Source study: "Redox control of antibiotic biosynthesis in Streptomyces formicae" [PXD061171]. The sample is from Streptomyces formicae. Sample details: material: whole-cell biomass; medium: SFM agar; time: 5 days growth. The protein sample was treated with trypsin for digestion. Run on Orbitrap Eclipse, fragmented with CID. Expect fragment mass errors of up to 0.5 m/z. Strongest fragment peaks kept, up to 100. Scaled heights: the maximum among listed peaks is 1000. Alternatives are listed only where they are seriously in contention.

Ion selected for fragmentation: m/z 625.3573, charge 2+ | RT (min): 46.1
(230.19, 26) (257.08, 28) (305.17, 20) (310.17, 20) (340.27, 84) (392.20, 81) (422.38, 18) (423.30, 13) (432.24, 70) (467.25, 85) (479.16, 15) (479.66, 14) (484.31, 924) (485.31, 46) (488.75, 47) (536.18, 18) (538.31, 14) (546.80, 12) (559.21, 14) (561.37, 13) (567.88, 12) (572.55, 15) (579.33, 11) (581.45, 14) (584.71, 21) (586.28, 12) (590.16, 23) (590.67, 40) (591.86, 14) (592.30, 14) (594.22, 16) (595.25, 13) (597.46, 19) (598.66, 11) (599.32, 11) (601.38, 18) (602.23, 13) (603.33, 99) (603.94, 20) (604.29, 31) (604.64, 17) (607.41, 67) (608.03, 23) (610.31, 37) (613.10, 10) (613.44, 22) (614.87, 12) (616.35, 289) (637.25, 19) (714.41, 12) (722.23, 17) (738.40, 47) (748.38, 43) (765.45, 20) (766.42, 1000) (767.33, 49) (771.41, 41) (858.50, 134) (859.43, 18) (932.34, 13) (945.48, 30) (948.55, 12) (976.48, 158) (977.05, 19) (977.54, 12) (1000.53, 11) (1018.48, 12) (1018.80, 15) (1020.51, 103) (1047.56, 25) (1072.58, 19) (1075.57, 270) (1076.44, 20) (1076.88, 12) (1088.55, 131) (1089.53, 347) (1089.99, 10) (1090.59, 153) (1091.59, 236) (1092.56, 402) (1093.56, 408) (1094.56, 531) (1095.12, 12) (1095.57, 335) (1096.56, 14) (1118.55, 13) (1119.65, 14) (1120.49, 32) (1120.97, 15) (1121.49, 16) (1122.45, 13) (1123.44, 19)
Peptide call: (+304.21)-SSGTEPLVR (99%)
Molecular formula: C47[13C]7H93N13[15N]2O18
Mass error: +0.2 ppm
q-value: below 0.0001
Source protein: Phosphoglucosamine mutase (glmM, A0A291QEC1)
Protein's organism: Streptomyces formicae
Measured neutral mass: 1248.700 Da
Stretches of unproven order: G3-T4, P6-L7
Assignments: 257.08: y2-17, 392.20: b1, 467.25: y4-17, 484.31: y4, 485.31: y4 13C, 613.44: y5, 616.35: prec-18(2+), 738.40: a5, 748.38: b5-18, 766.42: b5, 767.33: b5 13C, 771.41: y7, 858.50: y8, 859.43: y8 13C, 976.48: b7, 1047.56: a8, 1075.57: b8, 1076.44: b8 13C